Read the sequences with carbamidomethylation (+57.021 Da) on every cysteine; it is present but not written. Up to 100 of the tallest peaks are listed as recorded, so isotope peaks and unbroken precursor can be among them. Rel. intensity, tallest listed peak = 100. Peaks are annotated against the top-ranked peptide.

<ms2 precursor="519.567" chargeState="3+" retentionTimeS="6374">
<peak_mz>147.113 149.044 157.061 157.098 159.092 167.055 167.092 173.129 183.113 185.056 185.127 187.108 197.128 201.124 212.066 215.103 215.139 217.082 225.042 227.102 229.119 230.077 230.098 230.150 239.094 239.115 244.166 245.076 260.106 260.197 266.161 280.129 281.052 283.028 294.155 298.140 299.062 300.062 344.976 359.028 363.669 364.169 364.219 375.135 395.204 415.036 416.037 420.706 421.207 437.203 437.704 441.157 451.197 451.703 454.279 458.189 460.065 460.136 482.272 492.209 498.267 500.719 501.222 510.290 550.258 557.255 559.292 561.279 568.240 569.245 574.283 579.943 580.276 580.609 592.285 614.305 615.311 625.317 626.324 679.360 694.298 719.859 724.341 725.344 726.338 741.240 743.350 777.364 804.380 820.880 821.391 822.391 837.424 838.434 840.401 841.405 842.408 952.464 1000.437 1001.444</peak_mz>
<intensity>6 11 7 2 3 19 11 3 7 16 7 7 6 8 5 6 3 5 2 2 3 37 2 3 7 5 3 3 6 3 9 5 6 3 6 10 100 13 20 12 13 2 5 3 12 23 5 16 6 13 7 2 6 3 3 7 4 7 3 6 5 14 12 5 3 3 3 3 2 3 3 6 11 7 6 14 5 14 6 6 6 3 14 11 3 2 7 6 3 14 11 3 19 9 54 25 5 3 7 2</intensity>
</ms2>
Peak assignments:
147.113  y1
212.066  b2-H2O
230.077  b2
260.197  y2
363.669  y6-NH3 2+
364.169  y6-NH3 2+ iso1
375.135  DVC internal
420.706  y7 2+
421.207  y7 2+ iso1
441.157  b4-NH3
454.279  y4
458.189  b4
492.209  y8-NH3 2+
500.719  y8 2+
501.222  y8 2+ iso1
550.258  y9 2+
557.255  b5
614.305  y5
615.311  y5 iso1
694.298  PECGHL internal
726.338  y6-NH3
743.350  y6
840.401  y7
841.405  y7 iso1
842.408  y7 iso2
1000.437  y8
1001.444  y8 iso1
Putative peptide: NN[Deamidated]IDVCPECGHLK
Chance of being right: 0.55
Alternative assignments: N[Deamidated]NIDVCPECGHLK [0.45]
Neutral mass: 1555.679 Da

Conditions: Sample: Homo sapiens. Conditions of this sample: strain: U2OS; material: whole cell lysate; method: SILAC (light vs heavy arginine), Q Exactive Top10 DDA. The peptides come from proteins digested with trypsin. The spectra were recorded with HCD fragmentation.